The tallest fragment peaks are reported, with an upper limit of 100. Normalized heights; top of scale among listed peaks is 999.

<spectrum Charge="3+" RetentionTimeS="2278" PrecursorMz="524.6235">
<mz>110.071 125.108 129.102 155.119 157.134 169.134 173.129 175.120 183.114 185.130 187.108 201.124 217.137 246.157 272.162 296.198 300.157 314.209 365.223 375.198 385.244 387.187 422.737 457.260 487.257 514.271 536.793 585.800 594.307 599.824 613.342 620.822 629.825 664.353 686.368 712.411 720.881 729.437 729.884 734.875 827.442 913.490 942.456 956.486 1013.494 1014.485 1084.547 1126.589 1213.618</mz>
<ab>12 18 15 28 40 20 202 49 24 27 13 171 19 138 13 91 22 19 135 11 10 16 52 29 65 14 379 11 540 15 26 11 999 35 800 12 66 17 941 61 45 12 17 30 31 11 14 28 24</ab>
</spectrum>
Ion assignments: 175.12 (y1 +R), 246.16 (y2 +A), 375.20 (y3 +E), 729.44 (y6 +VVR), 365.22 (y6^2+), 422.74 (y7^2+ +D), 487.26 (y8^2+ +E), 536.79 (y9^2+ +V), 594.31 (y10^2+ +D), 629.83 (y11^2+ +A), 686.37 (y12^2+ +L), 729.88 (y13^2+ +S), 201.12 (b2 +LS), 314.21 (b3 +L), 385.24 (b4 +A), 514.27 (y4-17), 613.34 (y5-17), 712.41 (y6-17), 827.44 (y7-17), 956.49 (y8-17), 620.82 (y11-18^2+), 720.88 (y13-18^2+), 183.11 (b2-18), 296.20 (b3-18), 173.13 (a2), 157.13 (LA-28 internal), 185.13 (LA internal), 272.16 (SLA internal), 300.16 (LAD internal), 387.19 (SLAD internal)
Interpretation: LSLADVEDVVREAR
Conf.: high, 99%
Also possible: none close
Modifications: none
Formula: C66H114N20O24
Calculated mass: 1570.8315 Da
Share of listed intensity explained: 92%
Backbone bonds with an ion: 11 of 13
Protein's organism: Nitratidesulfovibrio vulgaris
Measured neutral mass: 1570.849 Da

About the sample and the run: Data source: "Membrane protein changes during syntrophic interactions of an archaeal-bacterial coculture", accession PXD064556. Organisms in this study: Nitratidesulfovibrio vulgaris str. Hildenborough and Methanococcus maripaludis S2. The protease used was trypsin. Instrument = Orbitrap Exploris 480; fragmentation = HCD.